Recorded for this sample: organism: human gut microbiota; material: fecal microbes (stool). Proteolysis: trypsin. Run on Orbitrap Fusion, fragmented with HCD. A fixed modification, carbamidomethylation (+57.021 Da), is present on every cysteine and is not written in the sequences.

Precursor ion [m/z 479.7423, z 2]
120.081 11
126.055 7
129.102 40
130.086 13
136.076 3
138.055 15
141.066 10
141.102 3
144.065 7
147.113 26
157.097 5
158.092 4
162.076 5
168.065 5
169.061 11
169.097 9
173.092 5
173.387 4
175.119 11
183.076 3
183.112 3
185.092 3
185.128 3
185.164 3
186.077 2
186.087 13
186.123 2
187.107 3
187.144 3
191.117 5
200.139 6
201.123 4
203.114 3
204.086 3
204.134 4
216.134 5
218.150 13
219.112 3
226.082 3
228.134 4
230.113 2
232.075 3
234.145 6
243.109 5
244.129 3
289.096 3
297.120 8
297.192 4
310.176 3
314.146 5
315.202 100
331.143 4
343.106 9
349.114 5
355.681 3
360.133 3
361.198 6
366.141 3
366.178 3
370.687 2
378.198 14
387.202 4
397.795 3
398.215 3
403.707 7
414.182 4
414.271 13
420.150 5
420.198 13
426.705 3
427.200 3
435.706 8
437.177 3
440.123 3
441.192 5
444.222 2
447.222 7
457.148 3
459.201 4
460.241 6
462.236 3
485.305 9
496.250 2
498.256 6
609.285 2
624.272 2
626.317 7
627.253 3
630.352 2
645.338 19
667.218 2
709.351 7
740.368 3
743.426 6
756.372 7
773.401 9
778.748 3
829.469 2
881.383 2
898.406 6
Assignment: ANQCAVPAK - near certain
Modifications: only the fixed ones
Error: -0.2 ppm
Bonds covered: 8 of 8
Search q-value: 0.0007
Neutral mass: 957.470 Da
Order not shown by the fragments: none
Ion assignments: 129.102 y1-H2O+, 130.086 y1-NH3+, 141.102 internal PA-CO, 147.113 y1+, 158.092 a2+, 169.061 b2-NH3+, 169.097 internal PA, 186.087 b2+, 200.139 y2-H2O+, 201.123 y2-NH3+, 218.150 y2+, 232.075 internal CA, 243.109 internal NQ, 289.096 internal QC, 297.120 b3-NH3+, 297.192 y3-H2O+, 314.146 b3+, 315.202 y3+, 331.143 internal CAV, 360.133 internal QCA, 387.202 y7++, 414.271 y4+, 435.706 y8-NH3++, 444.222 y8++, 457.148 b4-NH3+, 459.201 internal QCAV, 485.305 y5+, 627.253 b6-NH3+, 645.338 y6+, 756.372 y7-NH3+, 773.401 y7+